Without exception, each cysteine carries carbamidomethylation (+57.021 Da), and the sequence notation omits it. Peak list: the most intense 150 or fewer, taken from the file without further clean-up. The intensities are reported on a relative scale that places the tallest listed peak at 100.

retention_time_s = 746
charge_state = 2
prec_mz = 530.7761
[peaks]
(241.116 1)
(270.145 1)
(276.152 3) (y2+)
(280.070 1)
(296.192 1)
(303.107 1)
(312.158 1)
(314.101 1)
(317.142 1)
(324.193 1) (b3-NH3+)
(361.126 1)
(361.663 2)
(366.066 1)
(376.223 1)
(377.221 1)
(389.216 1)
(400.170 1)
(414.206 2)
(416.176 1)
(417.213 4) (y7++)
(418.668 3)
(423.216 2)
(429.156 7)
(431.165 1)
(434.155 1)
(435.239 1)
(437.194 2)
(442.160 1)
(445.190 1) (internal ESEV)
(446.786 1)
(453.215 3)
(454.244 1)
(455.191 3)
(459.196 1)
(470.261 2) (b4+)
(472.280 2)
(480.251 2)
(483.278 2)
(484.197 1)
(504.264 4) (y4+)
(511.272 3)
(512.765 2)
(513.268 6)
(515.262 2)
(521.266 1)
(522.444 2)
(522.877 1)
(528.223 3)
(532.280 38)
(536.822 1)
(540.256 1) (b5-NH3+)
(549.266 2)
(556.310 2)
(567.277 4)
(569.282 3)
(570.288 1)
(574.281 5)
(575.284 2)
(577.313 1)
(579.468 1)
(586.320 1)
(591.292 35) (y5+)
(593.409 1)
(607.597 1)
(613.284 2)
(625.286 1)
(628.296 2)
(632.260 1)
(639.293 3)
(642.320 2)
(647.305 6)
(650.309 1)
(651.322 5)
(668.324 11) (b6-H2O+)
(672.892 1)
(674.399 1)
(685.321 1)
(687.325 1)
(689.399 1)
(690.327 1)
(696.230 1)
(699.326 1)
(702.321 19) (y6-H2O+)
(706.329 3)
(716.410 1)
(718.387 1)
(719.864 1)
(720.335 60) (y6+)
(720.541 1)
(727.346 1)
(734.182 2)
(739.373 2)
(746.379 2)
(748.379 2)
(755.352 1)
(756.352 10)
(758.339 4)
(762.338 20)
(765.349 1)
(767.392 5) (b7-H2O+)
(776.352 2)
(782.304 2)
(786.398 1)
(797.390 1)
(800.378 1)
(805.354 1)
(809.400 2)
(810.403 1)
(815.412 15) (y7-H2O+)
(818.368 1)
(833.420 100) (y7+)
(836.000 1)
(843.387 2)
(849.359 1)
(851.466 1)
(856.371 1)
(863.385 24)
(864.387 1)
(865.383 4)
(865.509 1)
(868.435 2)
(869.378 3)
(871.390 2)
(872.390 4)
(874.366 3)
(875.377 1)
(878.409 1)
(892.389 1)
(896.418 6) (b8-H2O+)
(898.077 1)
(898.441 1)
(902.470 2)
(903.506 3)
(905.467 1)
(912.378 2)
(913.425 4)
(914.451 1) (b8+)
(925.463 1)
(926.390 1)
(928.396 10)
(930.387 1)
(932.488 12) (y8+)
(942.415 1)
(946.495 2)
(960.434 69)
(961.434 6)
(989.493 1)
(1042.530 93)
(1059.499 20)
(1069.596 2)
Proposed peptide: QVLESEVEK (confidence 99%)
PTMs: none
Error: -6.7 ppm
Matched intensity: 36%
Bonds covered: 7 of 8
Protein match: Tropomyosin (PDIGIT_LOCUS14794, A0A9W4USX4)
Measured neutral mass: 1059.538 Da
Specificity: one end was not made by the enzyme
Residues the ladder does not order: E6-V7

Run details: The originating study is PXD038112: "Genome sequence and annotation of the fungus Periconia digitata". Organism: Periconia digitata. The digestion used trypsin. The peptides were measured on timsTOF Pro.